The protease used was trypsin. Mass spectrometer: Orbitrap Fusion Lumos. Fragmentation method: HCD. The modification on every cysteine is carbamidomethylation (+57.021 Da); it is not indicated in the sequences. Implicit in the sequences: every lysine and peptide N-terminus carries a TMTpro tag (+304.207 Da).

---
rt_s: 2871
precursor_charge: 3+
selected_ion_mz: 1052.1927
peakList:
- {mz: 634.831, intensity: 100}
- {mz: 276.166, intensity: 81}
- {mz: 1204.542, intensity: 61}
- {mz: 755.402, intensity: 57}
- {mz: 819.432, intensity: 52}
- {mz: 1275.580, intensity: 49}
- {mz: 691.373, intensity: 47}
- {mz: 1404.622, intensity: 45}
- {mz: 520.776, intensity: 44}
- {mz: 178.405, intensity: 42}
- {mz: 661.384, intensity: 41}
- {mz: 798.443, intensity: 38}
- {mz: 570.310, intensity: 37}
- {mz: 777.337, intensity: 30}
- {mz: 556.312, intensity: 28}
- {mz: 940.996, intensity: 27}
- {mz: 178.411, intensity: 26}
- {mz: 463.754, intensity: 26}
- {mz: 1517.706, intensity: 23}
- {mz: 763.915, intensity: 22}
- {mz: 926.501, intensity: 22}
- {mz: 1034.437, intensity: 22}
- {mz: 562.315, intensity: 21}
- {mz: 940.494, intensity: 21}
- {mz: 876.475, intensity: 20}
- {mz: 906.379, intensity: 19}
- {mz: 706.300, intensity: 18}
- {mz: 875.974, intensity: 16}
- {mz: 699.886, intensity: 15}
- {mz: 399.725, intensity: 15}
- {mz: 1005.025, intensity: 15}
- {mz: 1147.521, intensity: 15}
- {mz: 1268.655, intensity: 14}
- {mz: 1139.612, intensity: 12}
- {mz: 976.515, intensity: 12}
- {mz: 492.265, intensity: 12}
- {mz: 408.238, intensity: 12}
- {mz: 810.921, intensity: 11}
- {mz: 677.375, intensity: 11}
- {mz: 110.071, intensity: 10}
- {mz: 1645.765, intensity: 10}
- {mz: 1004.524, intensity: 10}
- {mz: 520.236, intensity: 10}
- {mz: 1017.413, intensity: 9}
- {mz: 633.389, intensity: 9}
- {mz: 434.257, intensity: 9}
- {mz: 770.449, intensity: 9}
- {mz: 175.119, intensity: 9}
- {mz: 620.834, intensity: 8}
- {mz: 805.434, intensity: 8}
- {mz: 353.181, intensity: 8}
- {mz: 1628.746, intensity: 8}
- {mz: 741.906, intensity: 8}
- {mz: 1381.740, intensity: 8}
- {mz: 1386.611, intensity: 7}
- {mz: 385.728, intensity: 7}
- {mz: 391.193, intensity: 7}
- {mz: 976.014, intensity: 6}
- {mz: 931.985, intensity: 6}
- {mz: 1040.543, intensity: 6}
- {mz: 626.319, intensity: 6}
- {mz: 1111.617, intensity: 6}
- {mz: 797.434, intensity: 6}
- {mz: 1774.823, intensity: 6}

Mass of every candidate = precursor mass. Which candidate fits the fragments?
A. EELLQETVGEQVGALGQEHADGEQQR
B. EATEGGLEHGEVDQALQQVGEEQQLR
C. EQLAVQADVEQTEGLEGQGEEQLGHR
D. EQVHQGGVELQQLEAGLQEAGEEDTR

D, EQVHQGGVELQQLEAGLQEAGEEDTR.

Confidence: 99%
Fragment matches: 634.831: b9++; 276.166: y2+; 1204.542: y11+; 755.402: b11++; 819.432: b12++; 1275.580: y12+; 691.373: b10++; 1404.622: y13+; 520.776: b7++; 661.384: b3+; 798.443: b4+; 570.310: b8++; 777.337: y7+; 940.996: b14++ 13C; 463.754: b5++; 1517.706: y14+; 926.501: b5+; 1034.437: y9+; 562.315: b2+; 940.494: b14++; 876.475: b13++ 13C; 906.379: y8+; 706.300: y6+; 875.974: b13++; 399.725: b4++; 1005.025: b16++ 13C; 1147.521: y10+; 1268.655: b9+; 1139.612: b8+; 976.515: b15++ 13C; 492.265: b6++; 810.921: b12-NH3++; 110.071: Imm-H; 1645.765: y15+; 1004.524: b16++; 520.236: y4+; 1017.413: y9-NH3+; 633.389: a3+; 434.257: b1+; 770.449: a4+; 175.119: y1+; 1628.746: y15-NH3+; 1381.740: b10+; 1386.611: y13-H2O+; 391.193: y3+; 976.014: b15++; 931.985: b14-NH3++; 1040.543: b7+; 626.319: b9-NH3++; 1111.617: a8+